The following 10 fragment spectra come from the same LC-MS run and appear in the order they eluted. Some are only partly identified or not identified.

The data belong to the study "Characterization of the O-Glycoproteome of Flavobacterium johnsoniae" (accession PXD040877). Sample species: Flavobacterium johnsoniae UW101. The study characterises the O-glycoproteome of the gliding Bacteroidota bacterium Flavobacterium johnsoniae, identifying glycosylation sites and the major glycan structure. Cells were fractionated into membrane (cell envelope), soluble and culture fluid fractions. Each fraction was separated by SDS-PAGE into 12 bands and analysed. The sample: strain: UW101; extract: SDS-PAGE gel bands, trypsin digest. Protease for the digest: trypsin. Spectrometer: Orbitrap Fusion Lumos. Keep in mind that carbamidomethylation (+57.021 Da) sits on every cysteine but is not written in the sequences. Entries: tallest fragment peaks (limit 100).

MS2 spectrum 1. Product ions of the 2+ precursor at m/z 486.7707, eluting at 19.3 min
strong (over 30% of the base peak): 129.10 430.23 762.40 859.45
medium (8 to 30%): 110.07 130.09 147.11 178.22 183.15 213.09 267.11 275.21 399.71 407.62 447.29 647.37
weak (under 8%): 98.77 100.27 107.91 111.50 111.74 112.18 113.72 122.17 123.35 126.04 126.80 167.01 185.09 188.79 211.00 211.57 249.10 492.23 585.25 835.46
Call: LPDAETAKK [0.99]
Share of listed intensity explained: 69%
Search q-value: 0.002
Protein's organism: Flavobacterium johnsoniae
Ions assigned:
y1 +K: 147.11
y2 +K: 275.21
y4 +TA: 447.29
y6 +AE: 647.37
y7 +D: 762.40
y8 +P: 859.45
y8++: 430.23
y1-H2O: 129.10
y1-NH3: 130.09
a2: 183.15
int(PD-CO): 185.09
int(PD): 213.09
int(PDAETA): 585.25

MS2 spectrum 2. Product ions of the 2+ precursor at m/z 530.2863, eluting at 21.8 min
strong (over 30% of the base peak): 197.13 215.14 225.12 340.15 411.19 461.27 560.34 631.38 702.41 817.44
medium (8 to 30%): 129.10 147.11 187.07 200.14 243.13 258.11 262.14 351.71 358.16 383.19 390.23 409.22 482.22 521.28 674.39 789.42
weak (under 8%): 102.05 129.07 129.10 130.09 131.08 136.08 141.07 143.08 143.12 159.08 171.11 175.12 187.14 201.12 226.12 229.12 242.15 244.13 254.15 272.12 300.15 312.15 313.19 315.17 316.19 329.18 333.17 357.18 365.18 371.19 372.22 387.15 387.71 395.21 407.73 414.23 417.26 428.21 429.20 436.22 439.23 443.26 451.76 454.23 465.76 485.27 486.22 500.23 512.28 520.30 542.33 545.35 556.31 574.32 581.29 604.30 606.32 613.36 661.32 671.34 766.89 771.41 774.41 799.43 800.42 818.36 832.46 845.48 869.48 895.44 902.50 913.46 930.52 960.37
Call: ELDAAVAKDK [0.99]
Share of listed intensity explained: 81%
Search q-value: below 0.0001
Protein's organism: Flavobacterium johnsoniae
Ions assigned:
y1 +K: 147.11
y2 +D: 262.14
y3 +K: 390.23
y4 +A: 461.27
y5 +V: 560.34
y6 +A: 631.38
y6++: 316.19
y7 +A: 702.41
y7++: 351.71
y8 +D: 817.44
y8++: 409.22
y9 +L: 930.52
y9++: 465.76
b2 +EL: 243.13
b3 +D: 358.16
b4 +A: 429.20
b5 +A: 500.23
b9: 913.46
y1-H2O: 129.10
y1-NH3: 130.09
y2-H2O: 244.13
y3-H2O: 372.22
y4-H2O: 443.26
y5-H2O: 542.33
y6-H2O: 613.36
y8-H2O: 799.43
y8-NH3: 800.42
b2-H2O: 225.12
b3-H2O: 340.15
b4-H2O: 411.19
b5-H2O: 482.22
b6-H2O: 581.29
b9-H2O: 895.44
a1: 102.05
a2: 215.14
precursor-H2O++: 521.28
int(AA): 143.08
int(AV-CO): 143.12
int(DA-CO): 159.08
int(AV): 171.11
int(DA): 187.07
int(AK): 200.14
int(LD-CO): 201.12
int(LD): 229.12
int(AAV): 242.15
int(DAA): 258.11
int(LDA): 300.15
int(AAVA): 313.19
int(AKD): 315.17
int(DAAV): 357.18
int(LDAA): 371.19
int(VAKD): 414.23

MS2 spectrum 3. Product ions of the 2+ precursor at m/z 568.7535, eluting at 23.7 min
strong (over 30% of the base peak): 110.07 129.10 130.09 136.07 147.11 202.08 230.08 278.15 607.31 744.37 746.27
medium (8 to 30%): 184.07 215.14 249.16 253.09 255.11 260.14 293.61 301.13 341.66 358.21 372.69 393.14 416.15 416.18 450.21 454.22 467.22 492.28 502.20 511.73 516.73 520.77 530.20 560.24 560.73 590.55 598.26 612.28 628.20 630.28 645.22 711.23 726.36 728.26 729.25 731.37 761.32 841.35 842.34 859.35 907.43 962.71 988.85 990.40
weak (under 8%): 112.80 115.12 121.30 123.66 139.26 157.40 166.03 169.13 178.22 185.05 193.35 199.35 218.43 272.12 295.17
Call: NDYHDTIMK [0.99]
Share of listed intensity explained: 77%
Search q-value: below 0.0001
Protein's organism: Flavobacterium johnsoniae
Ions assigned:
y1 +K: 147.11
y2 +M: 278.15
y4 +TI: 492.28
y5 +D: 607.31
y6 +H: 744.37
y6++: 372.69
y7 +Y: 907.43
y7++: 454.22
y8++ +D: 511.73
b2 +ND: 230.08
b3 +Y: 393.14
b4 +H: 530.20
b5 +D: 645.22
b6 +T: 746.27
b7 +I: 859.35
b8 +M: 990.40
y1-H2O: 129.10
y1-NH3: 130.09
y2-H2O: 260.14
y6-H2O: 726.36
b5-NH3: 628.20
b6-H2O: 728.26
b6-NH3: 729.25
b7-H2O: 841.35
b7-NH3: 842.34
a2: 202.08
a4: 502.20
precursor-NH3++: 560.24
int(TI): 215.14
int(HD): 253.09
int(YH): 301.13
int(DYH): 416.15
int(HDTI): 467.22
imm H: 110.07
imm Y: 136.07

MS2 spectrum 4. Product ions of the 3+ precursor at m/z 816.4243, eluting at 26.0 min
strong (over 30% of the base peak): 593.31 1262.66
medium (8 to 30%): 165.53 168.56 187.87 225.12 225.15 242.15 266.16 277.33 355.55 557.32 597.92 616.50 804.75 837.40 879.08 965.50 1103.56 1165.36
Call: IQNAHDLQHKPSIKFEEEGVK [0.60]
Ions assigned:
y7: 837.40
y8 +K: 965.50
y11 +PSI: 1262.66
y19++: 1103.56
b2 +IQ: 242.15
b10++: 593.31
b2-NH3: 225.12
int(HK): 266.16

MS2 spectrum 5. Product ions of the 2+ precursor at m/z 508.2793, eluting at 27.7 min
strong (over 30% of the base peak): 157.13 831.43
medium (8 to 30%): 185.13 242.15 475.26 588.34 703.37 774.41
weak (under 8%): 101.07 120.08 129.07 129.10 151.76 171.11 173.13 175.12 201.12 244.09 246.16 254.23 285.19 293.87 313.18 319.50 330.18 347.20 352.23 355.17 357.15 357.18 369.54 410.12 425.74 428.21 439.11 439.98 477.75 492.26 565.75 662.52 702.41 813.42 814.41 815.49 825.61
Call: ALGADLQTAR [0.99]
Share of listed intensity explained: 89%
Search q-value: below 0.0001
Protein's organism: Flavobacterium johnsoniae
Ions assigned:
y1 +R: 175.12
y2 +A: 246.16
y3 +T: 347.20
y4 +Q: 475.26
y5 +L: 588.34
y6 +D: 703.37
y7 +A: 774.41
y8 +G: 831.43
b2 +AL: 185.13
b3 +G: 242.15
b4 +A: 313.18
b5 +D: 428.21
y3-NH3: 330.18
y8-H2O: 813.42
y8-NH3: 814.41
a2: 157.13
a4: 285.19
int(GA): 129.07
int(LG): 171.11
int(GAD): 244.09
int(DLQ): 357.18
imm Q: 101.07

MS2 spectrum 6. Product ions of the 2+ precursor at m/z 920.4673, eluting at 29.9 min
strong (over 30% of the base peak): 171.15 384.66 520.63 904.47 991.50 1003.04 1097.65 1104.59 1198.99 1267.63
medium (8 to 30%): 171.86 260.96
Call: VVGDTTYISSGLKENEK [0.90]
Share of listed intensity explained: 56%
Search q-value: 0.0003
Protein's organism: Flavobacterium johnsoniae
Ions assigned:
y8: 904.47
y9 +S: 991.50
y10 +I: 1104.59
y11 +Y: 1267.63
a2: 171.15

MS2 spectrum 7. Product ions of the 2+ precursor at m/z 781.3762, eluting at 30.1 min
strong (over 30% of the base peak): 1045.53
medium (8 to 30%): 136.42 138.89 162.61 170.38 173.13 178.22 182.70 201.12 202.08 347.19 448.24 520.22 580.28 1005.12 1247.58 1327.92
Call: VTNSDPNWTVTAEK [0.90]
Share of listed intensity explained: 62%
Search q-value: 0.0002
Protein's organism: Flavobacterium johnsoniae
Ions assigned:
y3 +AEK: 347.19
y4 +T: 448.24
y9: 1045.53
y11 +SD: 1247.58
b2 +VT: 201.12
a2: 173.13
int(NS): 202.08

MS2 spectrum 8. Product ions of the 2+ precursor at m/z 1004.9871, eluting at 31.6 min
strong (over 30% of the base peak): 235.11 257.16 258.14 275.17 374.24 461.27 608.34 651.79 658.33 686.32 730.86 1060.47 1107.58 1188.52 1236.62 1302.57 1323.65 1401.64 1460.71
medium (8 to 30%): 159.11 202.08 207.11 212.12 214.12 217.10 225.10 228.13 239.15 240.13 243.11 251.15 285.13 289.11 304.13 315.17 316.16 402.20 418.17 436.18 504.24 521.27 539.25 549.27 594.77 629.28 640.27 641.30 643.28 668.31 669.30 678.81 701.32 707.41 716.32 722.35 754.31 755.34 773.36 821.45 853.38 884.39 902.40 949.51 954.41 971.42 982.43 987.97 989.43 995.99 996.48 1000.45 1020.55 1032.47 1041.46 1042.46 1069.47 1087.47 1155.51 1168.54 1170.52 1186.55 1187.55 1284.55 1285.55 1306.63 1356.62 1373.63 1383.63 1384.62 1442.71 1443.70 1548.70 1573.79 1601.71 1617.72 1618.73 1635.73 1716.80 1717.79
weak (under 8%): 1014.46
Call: FSSNLHSESAQNVFSVQK [0.98]
Share of listed intensity explained: 82%
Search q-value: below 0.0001
Protein's organism: Flavobacterium johnsoniae
Ions assigned:
y2 +QK: 275.17
y3 +V: 374.24
y4 +S: 461.27
y5 +F: 608.34
y6 +V: 707.41
y7 +N: 821.45
y8 +Q: 949.51
y9 +A: 1020.55
y10 +S: 1107.58
y11 +E: 1236.62
y12 +S: 1323.65
y13 +H: 1460.71
y13++: 730.86
y14 +L: 1573.79
b2 +FS: 235.11
b4 +SN: 436.18
b5 +L: 549.27
b6 +H: 686.32
b7 +S: 773.36
b8 +E: 902.40
b9 +S: 989.43
b10 +A: 1060.47
b11 +Q: 1188.52
b11++: 594.77
b12 +N: 1302.57
b12++: 651.79
b13 +V: 1401.64
b13++: 701.32
b14 +F: 1548.70
b15 +S: 1635.73
y2-H2O: 257.16
y2-NH3: 258.14
y12-NH3: 1306.63
y13-H2O: 1442.71
y13-NH3: 1443.70
b2-H2O: 217.10
b3-H2O: 304.13
b4-H2O: 418.17
b6-H2O: 668.31
b8-H2O: 884.39
b9-H2O: 971.42
b10-H2O: 1042.46
b11-H2O: 1170.52
b12-H2O: 1284.55
b12-NH3: 1285.55
b12-NH3++: 643.28
b13-H2O: 1383.63
b13-NH3: 1384.62
b15-H2O: 1617.72
b16-H2O: 1716.80
b16-NH3: 1717.79
a2: 207.11
a5: 521.27
a6: 658.33
a10: 1032.47
a13: 1373.63
precursor-H2O++: 995.99
precursor-NH3++: 996.48
int(SN): 202.08
int(NV): 214.12
int(HS): 225.10
int(NL): 228.13
int(QN): 243.11
int(LH): 251.15
int(SSN): 289.11
int(SNL): 315.17
int(SSNL): 402.20
b15-H2O M+1: 1618.73

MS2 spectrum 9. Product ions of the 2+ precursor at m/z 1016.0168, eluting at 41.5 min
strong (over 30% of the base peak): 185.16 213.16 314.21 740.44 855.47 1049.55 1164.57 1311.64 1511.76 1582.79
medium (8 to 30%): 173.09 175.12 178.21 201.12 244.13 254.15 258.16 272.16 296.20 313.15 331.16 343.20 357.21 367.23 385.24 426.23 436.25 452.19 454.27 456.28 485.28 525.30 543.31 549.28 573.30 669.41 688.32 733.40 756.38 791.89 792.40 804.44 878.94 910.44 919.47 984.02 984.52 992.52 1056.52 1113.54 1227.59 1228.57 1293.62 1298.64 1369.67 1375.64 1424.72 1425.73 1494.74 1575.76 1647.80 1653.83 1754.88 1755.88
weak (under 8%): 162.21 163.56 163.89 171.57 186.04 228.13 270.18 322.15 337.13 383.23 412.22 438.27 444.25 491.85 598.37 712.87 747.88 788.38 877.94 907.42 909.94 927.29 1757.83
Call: IVTAASLFDGHDAAINIM(ox)R [0.99]
Share of listed intensity explained: 81%
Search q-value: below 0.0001
Protein's organism: Flavobacterium johnsoniae
Ions assigned:
y1 +R: 175.12
y2 +M(ox): 322.15
y4 +NI: 549.28
y6 +AI: 733.40
y7 +A: 804.44
y8 +D: 919.47
y9 +H: 1056.52
y10 +G: 1113.54
y11 +D: 1228.57
y12 +F: 1375.64
y12++: 688.32
y14 +SL: 1575.76
y14++: 788.38
y17++ +TAA: 909.94
b2 +IV: 213.16
b3 +T: 314.21
b4 +A: 385.24
b5 +A: 456.28
b6 +S: 543.31
b12: 1227.59
b13 +A: 1298.64
b14 +A: 1369.67
y2-CH4SO: 258.16
y4-CH4SO: 485.28
y6-CH4SO: 669.41
y7-CH4SO: 740.44
y8-CH4SO: 855.47
y9-CH4SO: 992.52
y10-CH4SO: 1049.55
y11-CH4SO: 1164.57
y12-CH4SO: 1311.64
y13-CH4SO: 1424.72
y14-CH4SO: 1511.76
y14-CH4SO++: 756.38
y15-CH4SO: 1582.79
y16-CH4SO: 1653.83
y17-CH4SO: 1754.88
y17-CH4SO++: 877.94
b3-H2O: 296.20
b4-H2O: 367.23
b5-H2O: 438.27
b6-H2O: 525.30
a2: 185.16
precursor-CH4SO++: 984.02
int(TAA): 244.13
int(VTA-H2O): 254.15
int(VTA): 272.16
int(TAAS): 331.16
int(VTAA): 343.20
y17++ M+1: 910.44
precursor-CH4SO++ M+1: 984.52
y13-CH4SO M+1: 1425.73
y17-CH4SO M+1: 1755.88

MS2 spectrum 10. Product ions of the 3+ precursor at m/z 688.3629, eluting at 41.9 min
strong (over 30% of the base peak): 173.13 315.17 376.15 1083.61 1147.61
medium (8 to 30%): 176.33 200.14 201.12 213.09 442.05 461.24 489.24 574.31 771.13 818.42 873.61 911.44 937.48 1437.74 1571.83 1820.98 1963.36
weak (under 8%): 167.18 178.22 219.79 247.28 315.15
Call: TVNLPDYIPLSM(ox)SAIEKR [0.90]
Share of listed intensity explained: 75%
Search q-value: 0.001
Protein's organism: Flavobacterium johnsoniae
Ions assigned:
y8: 937.48
y10 +PL: 1147.61
y10++: 574.31
y14++: 818.42
b2 +TV: 201.12
b3 +N: 315.17
y10-CH4SO: 1083.61
a2: 173.13
int(PD): 213.09
int(PDY): 376.15
int(LPDY): 489.24